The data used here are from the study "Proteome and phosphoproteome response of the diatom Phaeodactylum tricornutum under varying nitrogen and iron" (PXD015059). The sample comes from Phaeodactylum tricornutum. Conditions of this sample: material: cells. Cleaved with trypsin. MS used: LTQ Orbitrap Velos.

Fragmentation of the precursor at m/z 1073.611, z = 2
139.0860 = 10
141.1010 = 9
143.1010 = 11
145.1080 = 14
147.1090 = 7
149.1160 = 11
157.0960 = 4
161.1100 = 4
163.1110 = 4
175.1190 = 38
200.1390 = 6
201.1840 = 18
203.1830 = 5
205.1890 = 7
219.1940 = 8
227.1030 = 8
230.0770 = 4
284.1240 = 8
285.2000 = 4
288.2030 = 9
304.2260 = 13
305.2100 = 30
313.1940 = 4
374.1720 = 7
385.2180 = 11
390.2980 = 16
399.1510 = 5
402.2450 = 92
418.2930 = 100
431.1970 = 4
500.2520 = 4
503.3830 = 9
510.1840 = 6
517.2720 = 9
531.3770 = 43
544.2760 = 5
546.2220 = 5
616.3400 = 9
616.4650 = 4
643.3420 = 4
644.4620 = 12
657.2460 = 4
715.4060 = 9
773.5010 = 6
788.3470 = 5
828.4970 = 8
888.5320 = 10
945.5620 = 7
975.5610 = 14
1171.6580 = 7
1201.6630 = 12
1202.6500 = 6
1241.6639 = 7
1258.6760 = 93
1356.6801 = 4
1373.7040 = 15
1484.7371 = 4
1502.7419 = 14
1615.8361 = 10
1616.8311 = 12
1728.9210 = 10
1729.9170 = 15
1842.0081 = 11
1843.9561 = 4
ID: [iTRAQ8plex]-ILIEDGPEFLVVDNIR
Certainty: very strong
Modified residues: an iTRAQ 8-plex tag on the N-terminus
Calculated monoisotopic mass: 2145.1988 Da
Intensity explained: 79%
Cleavages seen: 14 of 15
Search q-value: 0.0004
Species: Phaeodactylum tricornutum
Ion assignments:
175.1190,y1
288.2030,y2
402.2450,y3
517.2720,y4
616.3400,y5
715.4060,y6
828.4970,y7
975.5610,y8
1201.6630,y10
1258.6760,y11
1373.7040,y12
1502.7419,y13
1615.8361,y14
1728.9210,y15
418.2930,b1
531.3770,b2
644.4620,b3
773.5010,b4
888.5320,b5
945.5620,b6
1171.6580,b8
385.2180,y3-NH3
500.2520,y4-NH3
1241.6639,y11-NH3
1356.6801,y12-NH3
1484.7371,y13-H2O
1842.0081,b14-NH3
390.2980,a1
503.3830,a2
616.4650,a3
227.1030,internal-PE
230.0770,internal-DN
284.1240,internal-GPE
374.1720,internal-PEF
399.1510,internal-EDGP
305.2100,tag ion
1616.8311,y14 M+1
1729.9170,y15 M+1